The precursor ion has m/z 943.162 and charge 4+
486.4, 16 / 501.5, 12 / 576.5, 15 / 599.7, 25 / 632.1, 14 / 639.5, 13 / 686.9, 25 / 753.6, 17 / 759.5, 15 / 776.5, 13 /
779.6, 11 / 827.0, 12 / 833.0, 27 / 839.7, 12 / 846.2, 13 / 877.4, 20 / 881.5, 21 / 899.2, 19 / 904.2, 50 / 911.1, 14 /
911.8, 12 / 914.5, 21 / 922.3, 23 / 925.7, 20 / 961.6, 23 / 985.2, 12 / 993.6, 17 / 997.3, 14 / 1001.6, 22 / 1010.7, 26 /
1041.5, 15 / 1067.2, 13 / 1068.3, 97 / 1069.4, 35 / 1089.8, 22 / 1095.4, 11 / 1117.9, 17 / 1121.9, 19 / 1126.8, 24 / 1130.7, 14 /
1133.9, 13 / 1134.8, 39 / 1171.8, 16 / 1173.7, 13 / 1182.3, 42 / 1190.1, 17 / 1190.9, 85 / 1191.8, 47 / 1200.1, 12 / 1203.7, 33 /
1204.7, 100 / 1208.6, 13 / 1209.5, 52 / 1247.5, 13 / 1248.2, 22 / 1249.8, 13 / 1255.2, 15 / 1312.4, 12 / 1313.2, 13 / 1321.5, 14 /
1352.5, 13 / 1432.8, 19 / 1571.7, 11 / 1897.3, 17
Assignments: 1010.7 = y17++, 1068.3 = y18++, 1133.9 = y19++, 1190.9 = y20++, 1247.5 = y21++, 759.5 = b7+, 501.5 = b9++, 639.5 = b11++, 1041.5 = b18++, 1130.7 = b10+ or y9-NH3+, 1312.4 = b23++ or y22-NH3++
ID: KTGDEEVNQEFINMN[Deamidated]ESDAHAFDEEWQSEVLK (confidence 0.30) / KTGDEEVNQEFIN[Deamidated]MNESDAHAFDEEWQSEVLK (confidence 0.30) / KTGDEEVN[Deamidated]QEFINMNESDAHAFDEEWQSEVLK (confidence 0.05) / something unlisted (confidence 0.35)
The peaks do not settle the modification site.
Measured neutral mass: 3768.619 Da

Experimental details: The material is from Homo sapiens. Cleavage enzyme: trypsin. MS/MS on LTQ Orbitrap Velos, fragmentation by CID. Fragment masses are of low resolution, good to about 0.5 m/z.